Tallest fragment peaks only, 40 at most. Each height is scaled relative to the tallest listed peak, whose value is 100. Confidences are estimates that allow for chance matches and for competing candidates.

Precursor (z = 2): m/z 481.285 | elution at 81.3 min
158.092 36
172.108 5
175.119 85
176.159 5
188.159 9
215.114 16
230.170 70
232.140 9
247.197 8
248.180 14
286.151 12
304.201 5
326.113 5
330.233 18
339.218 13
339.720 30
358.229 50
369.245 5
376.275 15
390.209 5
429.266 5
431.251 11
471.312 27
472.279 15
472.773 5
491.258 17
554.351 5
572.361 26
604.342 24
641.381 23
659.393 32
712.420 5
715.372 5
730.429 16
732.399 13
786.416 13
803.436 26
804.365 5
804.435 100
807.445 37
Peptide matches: {"(tmt)-QLTSAGR": 0.99}
Chemical formula: C37[13C]4H73N12[15N]O13
Calculated monoisotopic mass: 960.5555 Da
Backbone bonds with an ion: 6 of 6
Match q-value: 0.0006
Protein: GPI ethanolamine phosphate transferase 3, catalytic subunit (PIGO, Q8TEQ8)
Residues: 166-172
Organism: Homo sapiens
Annotation:
y1 175.119
whole tag 230.170
b1 358.229
y1-17 158.092
b4 659.393
b2 471.312
b3 572.361
y6 604.342
b4-18 641.381
a1 330.233
y5 491.258
y2-17 215.114
b5 730.429
prec-18^2 472.279
y3-17 286.151
y2 232.140
b3-18 554.351
y4 390.209
prec-17^2 472.773
b5-18 712.420

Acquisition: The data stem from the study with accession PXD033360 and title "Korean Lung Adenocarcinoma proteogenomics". The sample analysed here came from Homo sapiens. The sample: material: lung tissue; clinical group: never-smoker lung adenocarcinoma without EGFR or ALK alteration; extract: tryptic peptides, high-pH reversed-phase fraction, global proteome; fraction: 15. Proteins were subjected to digestion with trypsin. Mass spectrometer: Q Exactive. Fragmentation method: HCD.